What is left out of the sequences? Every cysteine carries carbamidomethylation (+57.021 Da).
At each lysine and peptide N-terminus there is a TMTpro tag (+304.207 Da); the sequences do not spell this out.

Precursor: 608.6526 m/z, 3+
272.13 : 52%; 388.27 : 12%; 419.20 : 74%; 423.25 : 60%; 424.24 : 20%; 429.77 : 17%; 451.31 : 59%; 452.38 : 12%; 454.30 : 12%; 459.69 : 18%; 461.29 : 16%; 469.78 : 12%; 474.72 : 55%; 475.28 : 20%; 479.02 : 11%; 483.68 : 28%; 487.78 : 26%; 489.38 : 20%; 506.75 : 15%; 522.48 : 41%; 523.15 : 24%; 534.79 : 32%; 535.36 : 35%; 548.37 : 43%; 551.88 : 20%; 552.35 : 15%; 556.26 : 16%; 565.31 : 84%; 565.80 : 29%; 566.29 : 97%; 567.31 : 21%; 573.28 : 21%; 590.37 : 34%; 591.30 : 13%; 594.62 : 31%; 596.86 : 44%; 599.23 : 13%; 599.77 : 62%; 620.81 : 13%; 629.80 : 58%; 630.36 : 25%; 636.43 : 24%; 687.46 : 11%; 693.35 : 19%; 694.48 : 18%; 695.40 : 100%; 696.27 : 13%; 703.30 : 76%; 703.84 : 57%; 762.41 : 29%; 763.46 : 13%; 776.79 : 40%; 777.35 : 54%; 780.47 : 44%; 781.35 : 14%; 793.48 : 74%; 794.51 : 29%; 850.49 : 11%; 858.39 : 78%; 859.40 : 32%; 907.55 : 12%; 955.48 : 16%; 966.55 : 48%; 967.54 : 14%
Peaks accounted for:
- y(2) +PR, 272.13
- y(3) +F, 419.20
- y(4) +F, 566.29
- y(5) +E, 695.40
- y(6) +Y, 858.39
- y(6)^2, 429.77
- y(9)^2 +GSW, 594.62
- b(2) +AL, 489.38
- b(3) +F, 636.43
- b(4) +G, 693.35
- b(5) +S, 780.47
- b(6) +W, 966.55
- b(6)^2, 483.68
- b(7)^2 +Y, 565.31
- b(8)^2 +E, 629.80
- b(9)^2 +F, 703.30
- b(10)^2 +F, 777.35
- b(5)-18, 762.41
- b(6)-18^2, 474.72
- b(7)-18^2, 556.26
- b(8)-18^2, 620.81
- a(2), 461.29
- y(4) M+1, 567.31
- y(5) M+1, 696.27
- b(5)-18 M+1, 763.46
- b(5) M+1, 781.35
- y(6) M+1, 859.40
- b(6) M+1, 967.54
Top candidate: ALFGSWYEFFPR
P(correct): 99%
Modified residues: only the fixed ones
Molecular formula: C85[13C]7H123N17[15N]2O20
Monoisotopic mass: 1822.9367 Da
Precursor mass error: -0.4 ppm
Explained intensity: 53%
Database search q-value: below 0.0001
Residues whose order the peaks leave open: A1-L2, P11-R12

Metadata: The sample originates from Streptomyces formicae. Experimental condition: material: whole-cell biomass; medium: SFM agar; time: 5 days growth. Digestion was done with trypsin. Spectra were acquired by CID fragmentation; the instrument was Orbitrap Eclipse. The fragment scans are low resolution (about ±0.5 m/z).